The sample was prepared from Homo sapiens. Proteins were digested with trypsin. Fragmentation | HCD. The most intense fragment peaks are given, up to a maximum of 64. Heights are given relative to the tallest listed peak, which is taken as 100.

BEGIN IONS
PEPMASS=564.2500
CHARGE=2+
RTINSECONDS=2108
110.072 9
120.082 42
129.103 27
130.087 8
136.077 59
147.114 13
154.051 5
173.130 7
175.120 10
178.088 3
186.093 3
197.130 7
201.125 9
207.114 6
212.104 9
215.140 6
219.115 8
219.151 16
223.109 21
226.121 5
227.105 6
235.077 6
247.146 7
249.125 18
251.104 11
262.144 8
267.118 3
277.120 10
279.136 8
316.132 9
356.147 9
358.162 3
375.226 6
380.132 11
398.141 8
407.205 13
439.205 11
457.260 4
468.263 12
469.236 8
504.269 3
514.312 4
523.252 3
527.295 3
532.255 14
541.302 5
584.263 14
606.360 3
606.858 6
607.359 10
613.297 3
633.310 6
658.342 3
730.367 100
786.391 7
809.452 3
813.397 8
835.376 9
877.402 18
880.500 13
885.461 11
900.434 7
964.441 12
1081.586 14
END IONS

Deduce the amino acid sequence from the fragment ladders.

The 2+ precursor at m/z 564.2500 corresponds to a neutral mass of 1126.485 Da.

Reading from the C-terminal end, the y series starts at water plus a proton (19.018):
y1 147.114: +128.096 = K
y2 262.144: +115.030 = D
y3 375.226: +113.082 = L/I
y4 504.269: +129.043 = E
y5 633.310: +129.041 = E
y6 730.367: +97.057 = P
y7 877.402: +147.035 = M(+15.99)
y8 964.441: +87.039 = S
The whole peptide (MH+) lies 163.05 above the last y ion, matching Y

b-ion ladder, read starting at the N-terminus, from a single proton (1.007):
b2 251.104: +250.097 = possibly S + Y
b3 398.141: +147.037 = M(+15.99)

The peptide matched here is YSM[Oxidation]PEELDK; its mass is calculated as 1126.485 Da. The masses do not tell L from I, so that choice is not read from the ladders.

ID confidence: high, 90%
Interpreted peaks: y1-H2O (129.103); y1-NH3 (130.087); Imm-Y (136.077); y1 (147.114); a2 (223.109); int PE (227.105); int SM[Oxidation] (235.077); b2 (251.104); y2 (262.144); int PEE (356.147); int ELD (358.162); y3 (375.226); b3-H2O (380.132); b3 (398.141); y7-CH4SO²⁺ (407.205); y7²⁺ (439.205); int PEEL (469.236); y4 (504.269); parent-CH4SO²⁺ (532.255); int PEELD (584.263); y5 (633.310); y6 (730.367); y7 (877.402); y8-CH4SO (900.434); y8 (964.441)